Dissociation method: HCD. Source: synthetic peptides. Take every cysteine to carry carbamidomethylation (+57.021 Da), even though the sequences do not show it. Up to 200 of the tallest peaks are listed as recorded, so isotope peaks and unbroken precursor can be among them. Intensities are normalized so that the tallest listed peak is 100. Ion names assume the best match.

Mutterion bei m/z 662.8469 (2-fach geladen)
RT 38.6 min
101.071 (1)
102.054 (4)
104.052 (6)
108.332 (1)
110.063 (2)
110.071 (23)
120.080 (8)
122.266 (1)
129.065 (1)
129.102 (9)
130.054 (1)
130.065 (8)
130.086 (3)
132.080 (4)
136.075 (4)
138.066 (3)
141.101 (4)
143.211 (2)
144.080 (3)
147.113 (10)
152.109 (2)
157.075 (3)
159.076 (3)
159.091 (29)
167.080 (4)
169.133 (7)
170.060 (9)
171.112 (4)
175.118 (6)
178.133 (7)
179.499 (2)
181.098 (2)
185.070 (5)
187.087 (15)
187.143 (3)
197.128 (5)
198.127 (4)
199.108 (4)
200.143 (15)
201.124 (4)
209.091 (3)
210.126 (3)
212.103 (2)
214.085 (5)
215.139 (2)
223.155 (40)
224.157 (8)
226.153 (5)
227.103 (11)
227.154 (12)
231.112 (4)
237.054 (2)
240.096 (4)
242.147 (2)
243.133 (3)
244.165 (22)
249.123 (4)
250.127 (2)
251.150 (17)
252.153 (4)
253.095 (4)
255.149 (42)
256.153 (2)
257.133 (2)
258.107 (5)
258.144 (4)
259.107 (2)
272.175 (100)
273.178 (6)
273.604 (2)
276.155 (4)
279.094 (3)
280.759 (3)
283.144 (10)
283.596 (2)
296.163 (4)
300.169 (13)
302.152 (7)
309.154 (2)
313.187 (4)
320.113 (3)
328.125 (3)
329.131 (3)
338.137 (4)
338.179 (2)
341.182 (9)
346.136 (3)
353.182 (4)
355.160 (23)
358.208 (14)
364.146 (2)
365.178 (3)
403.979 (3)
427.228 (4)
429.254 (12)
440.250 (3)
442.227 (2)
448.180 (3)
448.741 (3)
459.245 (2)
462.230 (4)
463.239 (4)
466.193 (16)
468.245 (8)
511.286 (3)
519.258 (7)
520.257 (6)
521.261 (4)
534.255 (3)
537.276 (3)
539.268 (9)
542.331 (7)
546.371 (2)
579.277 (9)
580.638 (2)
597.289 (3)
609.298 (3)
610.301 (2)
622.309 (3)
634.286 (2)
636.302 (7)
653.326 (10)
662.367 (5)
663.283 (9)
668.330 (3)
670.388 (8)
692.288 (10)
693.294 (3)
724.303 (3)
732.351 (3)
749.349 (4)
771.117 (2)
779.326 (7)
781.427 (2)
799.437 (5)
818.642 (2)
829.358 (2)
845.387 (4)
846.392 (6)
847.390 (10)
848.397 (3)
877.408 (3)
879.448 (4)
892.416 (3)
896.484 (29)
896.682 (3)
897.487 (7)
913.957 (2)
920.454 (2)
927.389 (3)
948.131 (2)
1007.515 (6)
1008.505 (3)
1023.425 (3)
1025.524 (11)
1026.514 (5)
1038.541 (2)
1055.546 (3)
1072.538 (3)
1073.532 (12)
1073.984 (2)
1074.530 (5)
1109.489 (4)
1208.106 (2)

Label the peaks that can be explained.
147.11 = y1 +K, 244.17 = y2 +P, 358.21 = y3 +N, 542.33 = y5 +LA, 670.39 = y6 +Q, 799.44 = y7 +E, 896.48 = y8 +P, 448.74 = y8²⁺, 1025.52 = y9 +E, 300.17 = b2 +WI, 129.10 = y1-H2O, 130.09 = y1-NH3, 226.15 = y2-H2O, 341.18 = y3-NH3, 781.43 = y7-H2O, 879.45 = y8-NH3, 1007.52 = y9-H2O, 1008.51 = y9-NH3, 272.18 = a2, 313.19 = internal QLA, 355.16 = internal PEQ, 427.23 = internal QLAN, 442.23 = internal EQLA, 468.25 = internal PEQL, 653.33 = internal PEQLAN, 101.07 = Imm-Q, 102.05 = Imm-E, 159.09 = Imm-W, 273.18 = a2 isotope, 897.49 = y8 isotope

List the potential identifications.
WIEPEQLANPK (0.99)

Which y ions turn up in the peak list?
y1, y2, y3, y5, y6, y7, y8 and y9.

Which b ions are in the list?
b2.

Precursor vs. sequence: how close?
Using the theoretical m/z of 662.8484, one obtains an error of -2.3 ppm.

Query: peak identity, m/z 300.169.
The peak at m/z 300.169 is b2: the first 2 residues (WI), charge 1+.